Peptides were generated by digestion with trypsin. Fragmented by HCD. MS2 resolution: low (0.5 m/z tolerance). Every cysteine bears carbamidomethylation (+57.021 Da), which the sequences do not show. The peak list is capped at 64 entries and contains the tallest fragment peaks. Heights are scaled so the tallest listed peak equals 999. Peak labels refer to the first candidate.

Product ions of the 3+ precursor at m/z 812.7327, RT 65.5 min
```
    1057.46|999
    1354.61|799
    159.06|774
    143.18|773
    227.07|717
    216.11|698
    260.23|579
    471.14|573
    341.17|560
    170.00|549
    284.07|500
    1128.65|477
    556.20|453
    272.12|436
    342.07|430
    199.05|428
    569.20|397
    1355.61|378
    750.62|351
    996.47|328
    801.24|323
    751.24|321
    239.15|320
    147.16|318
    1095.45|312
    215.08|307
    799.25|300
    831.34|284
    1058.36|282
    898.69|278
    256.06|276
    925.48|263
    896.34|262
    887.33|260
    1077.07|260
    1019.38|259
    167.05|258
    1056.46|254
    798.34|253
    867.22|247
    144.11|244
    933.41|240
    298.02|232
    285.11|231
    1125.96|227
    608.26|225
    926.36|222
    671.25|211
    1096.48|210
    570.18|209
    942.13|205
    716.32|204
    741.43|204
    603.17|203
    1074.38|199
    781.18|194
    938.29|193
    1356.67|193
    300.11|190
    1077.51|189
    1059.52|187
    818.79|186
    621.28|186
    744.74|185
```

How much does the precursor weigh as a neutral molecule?
Take the m/z, subtract 1.00728, multiply what remains by 3, and you get 2435.176 Da.

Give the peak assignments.
y1 +K (147.16) | y2 +L (260.23) | y5 +DLD (603.17) | y6 +I (716.32) | y7 +D (831.34) | y9 +PE (1057.46) | y10 +A (1128.65) | y12 +PE (1354.61) | y19++ (1077.07) | y20++ +P (1125.96) | b2 +WP (284.07) | b7 (867.22) | a2 (256.06) | imm W (159.06) | y9 13C (1058.36) | y12 13C (1355.61)

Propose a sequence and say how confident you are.
- WPPEDEISKPEAPEDIDLDLK (prob. 0.99)

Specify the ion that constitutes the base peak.
mz=1057.46; ion=y9; description=the last 9 residues (PEDIDLDLK), charge 1+

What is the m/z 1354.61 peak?
What appears at m/z 1354.61 is y12, namely the last 12 residues (PEAPEDIDLDLK), charge 1+.

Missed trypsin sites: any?
Missed cleavages: none.

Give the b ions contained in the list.
b2 and b7.